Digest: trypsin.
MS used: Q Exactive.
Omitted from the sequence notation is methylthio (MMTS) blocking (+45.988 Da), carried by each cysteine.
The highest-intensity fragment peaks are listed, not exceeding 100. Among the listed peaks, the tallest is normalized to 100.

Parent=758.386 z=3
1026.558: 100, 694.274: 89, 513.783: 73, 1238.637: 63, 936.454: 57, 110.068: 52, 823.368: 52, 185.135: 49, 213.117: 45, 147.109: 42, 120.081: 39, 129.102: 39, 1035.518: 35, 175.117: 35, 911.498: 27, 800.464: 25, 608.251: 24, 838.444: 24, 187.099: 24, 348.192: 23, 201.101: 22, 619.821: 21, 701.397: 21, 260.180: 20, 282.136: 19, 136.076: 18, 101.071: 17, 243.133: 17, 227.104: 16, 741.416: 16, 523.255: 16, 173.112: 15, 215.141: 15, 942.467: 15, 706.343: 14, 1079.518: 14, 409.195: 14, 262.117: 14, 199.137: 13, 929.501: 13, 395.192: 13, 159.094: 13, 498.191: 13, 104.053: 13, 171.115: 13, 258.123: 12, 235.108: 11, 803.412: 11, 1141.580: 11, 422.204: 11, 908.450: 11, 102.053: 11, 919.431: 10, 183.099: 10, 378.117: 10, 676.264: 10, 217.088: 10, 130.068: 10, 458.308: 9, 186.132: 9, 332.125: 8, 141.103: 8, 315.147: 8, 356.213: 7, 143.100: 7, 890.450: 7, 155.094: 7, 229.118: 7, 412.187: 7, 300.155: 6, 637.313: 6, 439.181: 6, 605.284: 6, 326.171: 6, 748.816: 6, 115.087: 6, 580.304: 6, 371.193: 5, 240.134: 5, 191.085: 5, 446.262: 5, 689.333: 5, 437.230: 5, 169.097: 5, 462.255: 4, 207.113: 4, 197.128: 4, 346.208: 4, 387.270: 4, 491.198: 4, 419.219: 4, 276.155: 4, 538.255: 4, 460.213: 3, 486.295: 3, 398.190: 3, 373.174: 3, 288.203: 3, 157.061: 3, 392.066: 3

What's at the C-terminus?
The residue is arginine (R).

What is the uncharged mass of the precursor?
2272.136 Da, obtained as 3 × (m/z − 1.00728).

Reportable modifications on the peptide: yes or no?
None to report.

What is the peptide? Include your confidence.
SGHLQNGELVPDPEVNEAIVR
Estimated confidence: almost certain

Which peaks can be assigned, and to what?
175.117  y1
387.270  y3
458.308  y4
701.397  y6
800.464  y7
929.501  y8
1026.558  y9
513.783  y9^2+
1141.580  y10
1238.637  y11
619.821  y11^2+
523.255  b5
637.313  b6
823.368  b8
412.187  b8^2+
936.454  b9
1035.518  b10
911.498  y8-H2O
919.431  b9-NH3
460.213  b9-NH3^2+
300.155  internal-GEL
326.171  internal-PEV
439.181  internal-PDPE
101.071  Q immonium
102.053  E immonium

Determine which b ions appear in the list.
b5, b6, b8, b9 and b10.

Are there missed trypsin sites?
No missed cleavages.

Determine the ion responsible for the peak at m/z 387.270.
The annotation at m/z 387.270 is y3, which stands for the last 3 residues (IVR), charge 1+.

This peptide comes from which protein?
BH3-interacting domain death agonist (BID, Q8JGM8), residues 65 to 85.